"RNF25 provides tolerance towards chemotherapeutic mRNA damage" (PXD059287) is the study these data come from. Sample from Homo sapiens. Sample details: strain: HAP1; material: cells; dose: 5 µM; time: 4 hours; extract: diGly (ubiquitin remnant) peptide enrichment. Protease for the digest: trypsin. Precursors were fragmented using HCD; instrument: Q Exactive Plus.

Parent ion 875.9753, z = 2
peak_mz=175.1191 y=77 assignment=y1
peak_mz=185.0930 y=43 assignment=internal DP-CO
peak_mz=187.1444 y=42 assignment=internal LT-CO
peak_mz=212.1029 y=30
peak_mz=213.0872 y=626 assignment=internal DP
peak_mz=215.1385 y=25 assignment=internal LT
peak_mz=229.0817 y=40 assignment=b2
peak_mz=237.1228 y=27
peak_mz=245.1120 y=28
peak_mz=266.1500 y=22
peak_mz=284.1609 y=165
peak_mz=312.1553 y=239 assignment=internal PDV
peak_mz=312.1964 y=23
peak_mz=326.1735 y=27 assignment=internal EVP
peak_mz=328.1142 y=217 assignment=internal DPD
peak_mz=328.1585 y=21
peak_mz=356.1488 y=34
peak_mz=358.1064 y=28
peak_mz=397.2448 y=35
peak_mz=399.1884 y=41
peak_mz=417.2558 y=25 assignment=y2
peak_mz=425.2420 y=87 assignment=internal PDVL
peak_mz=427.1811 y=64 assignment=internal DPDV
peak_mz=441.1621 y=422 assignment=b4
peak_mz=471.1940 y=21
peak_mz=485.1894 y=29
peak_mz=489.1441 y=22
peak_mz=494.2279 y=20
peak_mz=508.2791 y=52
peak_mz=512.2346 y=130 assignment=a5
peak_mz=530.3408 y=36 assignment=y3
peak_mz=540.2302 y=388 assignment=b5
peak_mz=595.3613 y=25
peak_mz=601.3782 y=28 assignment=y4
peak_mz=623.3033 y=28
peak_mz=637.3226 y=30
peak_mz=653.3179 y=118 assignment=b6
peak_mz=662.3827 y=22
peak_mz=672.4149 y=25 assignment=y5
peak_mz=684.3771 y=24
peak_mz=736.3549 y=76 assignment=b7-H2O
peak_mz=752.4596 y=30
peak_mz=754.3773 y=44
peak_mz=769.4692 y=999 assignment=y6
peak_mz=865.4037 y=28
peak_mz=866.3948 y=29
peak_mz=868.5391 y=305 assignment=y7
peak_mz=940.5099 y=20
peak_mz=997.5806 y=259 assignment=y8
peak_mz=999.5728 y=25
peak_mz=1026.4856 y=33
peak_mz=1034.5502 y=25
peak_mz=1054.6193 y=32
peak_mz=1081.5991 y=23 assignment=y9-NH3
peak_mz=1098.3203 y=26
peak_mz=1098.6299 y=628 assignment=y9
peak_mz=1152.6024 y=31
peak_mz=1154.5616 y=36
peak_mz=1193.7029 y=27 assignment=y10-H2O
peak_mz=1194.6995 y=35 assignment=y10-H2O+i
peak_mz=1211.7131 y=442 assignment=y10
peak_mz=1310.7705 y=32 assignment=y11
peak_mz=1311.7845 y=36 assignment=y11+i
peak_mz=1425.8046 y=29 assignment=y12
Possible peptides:
1. [+42.0106]-ADPDVLTEVPAALK[+114.0429]R | very high
PTMs: acetylation on the N-terminus and a diglycine remnant of ubiquitin on K14
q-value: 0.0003
Stretches of unproven order: A1-D2